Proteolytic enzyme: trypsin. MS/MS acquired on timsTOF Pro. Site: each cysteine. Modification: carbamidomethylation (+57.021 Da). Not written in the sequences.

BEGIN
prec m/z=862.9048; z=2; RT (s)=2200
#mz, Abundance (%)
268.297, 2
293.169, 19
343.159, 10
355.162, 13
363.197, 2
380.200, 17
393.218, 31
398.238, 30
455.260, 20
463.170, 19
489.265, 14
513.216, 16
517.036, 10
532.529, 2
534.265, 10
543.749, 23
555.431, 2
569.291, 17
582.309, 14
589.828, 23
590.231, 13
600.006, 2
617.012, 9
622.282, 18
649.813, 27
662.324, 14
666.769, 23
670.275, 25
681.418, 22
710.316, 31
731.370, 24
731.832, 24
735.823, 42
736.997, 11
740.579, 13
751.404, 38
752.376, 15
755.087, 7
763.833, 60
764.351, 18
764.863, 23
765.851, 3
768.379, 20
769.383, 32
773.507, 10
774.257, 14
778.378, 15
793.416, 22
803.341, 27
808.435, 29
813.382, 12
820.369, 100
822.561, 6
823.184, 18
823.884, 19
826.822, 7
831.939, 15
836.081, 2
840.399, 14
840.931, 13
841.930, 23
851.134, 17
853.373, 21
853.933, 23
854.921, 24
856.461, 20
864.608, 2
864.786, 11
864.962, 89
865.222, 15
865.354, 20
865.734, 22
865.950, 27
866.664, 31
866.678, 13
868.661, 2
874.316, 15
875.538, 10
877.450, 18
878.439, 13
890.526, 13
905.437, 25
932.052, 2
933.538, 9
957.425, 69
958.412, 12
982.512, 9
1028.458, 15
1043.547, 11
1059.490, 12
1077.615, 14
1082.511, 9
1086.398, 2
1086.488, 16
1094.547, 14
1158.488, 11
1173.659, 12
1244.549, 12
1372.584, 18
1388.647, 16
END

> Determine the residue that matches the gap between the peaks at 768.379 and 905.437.
That is a gap of 137.058, so it matches histidine (H) (residue mass 137.059).

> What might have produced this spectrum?
1) VVGPESAGAHPGPACYR (confidence 0.99)

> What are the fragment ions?
820.37 -> y7, 957.43 -> y8, 1028.46 -> y9, 622.28 -> y12++, 1372.58 -> y13, 763.83 -> y15++, 813.38 -> y16++, 569.29 -> b6, 768.38 -> b9, 905.44 -> b10, 1059.49 -> b12, 803.34 -> y7-NH3

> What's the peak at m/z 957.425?
m/z 957.425 is identified as y8, representing the last 8 residues (HPGPACYR), charge 1+.

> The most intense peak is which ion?
m/z 820.369 is y7: the last 7 residues (PGPACYR), charge 1+.

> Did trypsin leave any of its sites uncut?
No missed cleavages.

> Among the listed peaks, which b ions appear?
b6, b9, b10 and b12.